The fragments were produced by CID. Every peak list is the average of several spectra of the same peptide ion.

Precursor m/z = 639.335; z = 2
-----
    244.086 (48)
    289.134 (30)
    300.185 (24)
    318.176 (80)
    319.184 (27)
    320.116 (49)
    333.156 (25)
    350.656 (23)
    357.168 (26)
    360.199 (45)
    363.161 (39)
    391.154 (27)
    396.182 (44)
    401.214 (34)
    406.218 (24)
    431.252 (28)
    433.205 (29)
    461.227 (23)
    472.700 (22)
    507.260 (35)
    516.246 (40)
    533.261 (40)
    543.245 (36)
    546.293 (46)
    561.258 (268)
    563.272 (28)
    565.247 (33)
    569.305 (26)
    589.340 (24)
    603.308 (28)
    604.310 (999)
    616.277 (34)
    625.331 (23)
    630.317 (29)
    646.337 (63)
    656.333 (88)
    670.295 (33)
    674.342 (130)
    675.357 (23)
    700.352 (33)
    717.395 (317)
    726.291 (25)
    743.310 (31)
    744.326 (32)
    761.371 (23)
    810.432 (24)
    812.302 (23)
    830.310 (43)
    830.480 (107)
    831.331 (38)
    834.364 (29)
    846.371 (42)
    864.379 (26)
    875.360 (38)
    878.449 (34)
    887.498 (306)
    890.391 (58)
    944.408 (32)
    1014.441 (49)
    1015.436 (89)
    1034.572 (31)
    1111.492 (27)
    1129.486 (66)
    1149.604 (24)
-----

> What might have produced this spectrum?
{"GADFGLIPFGAGR": 0.99}

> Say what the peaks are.
y4 360.199 | y5 507.260 | y6 604.310 | y7 717.395 | y8 830.480 | y9 887.498 | y10 1034.572 | y11 1149.604 | b3 244.086 | b4 391.154 | b6 561.258 | b7 674.342 | y7-NH3 700.352 | b6-H2O 543.245 | b7-H2O 656.333 | a4 363.161 | a6 533.261 | precursor-H2O++ 630.317 | internal FGL 318.176 | internal DFG 320.116 | internal FGAG 333.156 | internal DFGL 433.205 | internal FGL isotope 319.184 | b7 isotope 675.357